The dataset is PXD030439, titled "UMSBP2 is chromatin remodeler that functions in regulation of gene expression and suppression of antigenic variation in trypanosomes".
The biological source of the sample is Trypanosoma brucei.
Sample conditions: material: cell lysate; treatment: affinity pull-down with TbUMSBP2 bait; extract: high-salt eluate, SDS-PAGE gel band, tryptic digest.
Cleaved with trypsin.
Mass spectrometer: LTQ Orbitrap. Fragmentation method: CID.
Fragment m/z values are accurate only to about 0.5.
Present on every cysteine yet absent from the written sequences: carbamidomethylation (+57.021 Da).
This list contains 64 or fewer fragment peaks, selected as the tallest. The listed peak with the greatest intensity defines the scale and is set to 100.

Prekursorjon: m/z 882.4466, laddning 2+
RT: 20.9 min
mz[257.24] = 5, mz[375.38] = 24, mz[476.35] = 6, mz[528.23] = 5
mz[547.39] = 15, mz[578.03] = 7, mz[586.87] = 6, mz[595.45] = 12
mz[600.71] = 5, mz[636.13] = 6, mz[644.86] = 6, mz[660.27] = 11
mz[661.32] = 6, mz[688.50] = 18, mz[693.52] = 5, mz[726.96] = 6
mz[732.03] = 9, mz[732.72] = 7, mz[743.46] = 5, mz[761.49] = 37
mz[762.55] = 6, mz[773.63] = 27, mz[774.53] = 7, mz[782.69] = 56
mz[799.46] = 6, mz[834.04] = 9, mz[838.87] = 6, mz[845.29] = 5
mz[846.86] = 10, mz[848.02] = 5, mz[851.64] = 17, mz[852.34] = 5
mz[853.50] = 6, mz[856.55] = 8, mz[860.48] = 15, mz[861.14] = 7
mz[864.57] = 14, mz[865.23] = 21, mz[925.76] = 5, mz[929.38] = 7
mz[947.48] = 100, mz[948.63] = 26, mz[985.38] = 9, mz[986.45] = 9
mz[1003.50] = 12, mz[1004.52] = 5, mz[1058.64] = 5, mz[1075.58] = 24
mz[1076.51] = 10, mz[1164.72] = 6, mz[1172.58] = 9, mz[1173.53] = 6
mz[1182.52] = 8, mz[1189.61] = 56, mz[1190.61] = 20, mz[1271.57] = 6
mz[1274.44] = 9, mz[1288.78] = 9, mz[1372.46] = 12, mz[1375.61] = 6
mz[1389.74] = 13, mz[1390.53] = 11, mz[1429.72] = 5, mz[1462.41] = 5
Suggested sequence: AETSSVNKGETLGDTVR - 99%
Mods: none; Formula: C71H122N22O30; Error: +5.1 ppm; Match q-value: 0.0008; Source protein: aspartate carbamoyltransferase (Tb05.6E7.770, Q57U84); Species: Trypanosoma brucei; Precursor neutral mass: 1762.879 Da; Order taken from the database: G9-E10, T15-R17
Peak assignments: y2-NH3 (257.24) | y3 (375.38) | b5 (476.35) | y5 (547.39) | y11++ (595.45) | y12++ (644.86) | y6 (660.27) | y13++ (688.50) | y14++ (732.03) | y7-H2O (743.46) | y7 (761.49) | y7 isotope (762.55) | y15-H2O++ (773.63) | y15++ (782.69) | b8-H2O (799.46) | y16++ (846.86) | b9-H2O (856.55) | y9-H2O (929.38) | y9 (947.48) | y9 isotope (948.63) | b10-H2O (985.38) | b10-NH3 (986.45) | b10 (1003.50) | b10 isotope (1004.52) | y10-NH3 (1058.64) | y10 (1075.58) | y10 isotope (1076.51) | y11-NH3 (1172.58) | y11-NH3 isotope (1173.53) | y11 (1189.61) | y11 isotope (1190.61) | y12-NH3 (1271.57) | b13 (1274.44) | y12 (1288.78) | y13 (1375.61) | b14 (1389.74)